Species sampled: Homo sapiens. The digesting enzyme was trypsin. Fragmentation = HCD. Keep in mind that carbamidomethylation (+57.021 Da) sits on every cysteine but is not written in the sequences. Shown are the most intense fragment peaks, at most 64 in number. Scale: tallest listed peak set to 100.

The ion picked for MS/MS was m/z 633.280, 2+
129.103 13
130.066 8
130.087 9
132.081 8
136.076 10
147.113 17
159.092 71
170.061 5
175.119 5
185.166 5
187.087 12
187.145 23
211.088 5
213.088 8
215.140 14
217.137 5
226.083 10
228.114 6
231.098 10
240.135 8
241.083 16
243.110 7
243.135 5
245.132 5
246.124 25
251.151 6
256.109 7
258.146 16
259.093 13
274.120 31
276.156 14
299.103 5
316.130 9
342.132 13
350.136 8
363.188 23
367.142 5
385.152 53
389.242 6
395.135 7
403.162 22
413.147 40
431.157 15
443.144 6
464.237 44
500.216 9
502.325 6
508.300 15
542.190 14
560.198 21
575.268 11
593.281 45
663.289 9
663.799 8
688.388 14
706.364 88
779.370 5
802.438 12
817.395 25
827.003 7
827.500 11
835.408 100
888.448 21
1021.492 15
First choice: (+42.01)-DSWELETSEK, probability 0.99
Modifications: acetylation on the N-terminus
Calculated mass: 1264.5459 Da
From protein: FK506-binding protein-like (FKBPL, Q9UIM3)
Protein positions: 197-206
Species: Homo sapiens
Observed mass: 1264.545 Da
Order not shown by the fragments: D1-S2
Peak identities: y1-H2O = 129.103, y1-NH3 = 130.087, y1 = 147.113, Imm-W = 159.092, internal-ET-H2O = 213.088, internal-EL-CO = 215.140, internal-ET = 231.098, internal-EL = 243.135, internal-SW-CO = 246.124, internal-SW-H2O = 256.109, y2-H2O = 258.146, internal-SW = 274.120, y2 = 276.156, internal-WE = 316.130, y3 = 363.188, a3 = 403.162, b3-H2O = 413.147, b3 = 431.157, y4 = 464.237, b4-H2O = 542.190, b4 = 560.198, y5-H2O = 575.268, y5 = 593.281, y6 = 706.364, y7-H2O = 817.395, y7 = 835.408, y8 = 1021.492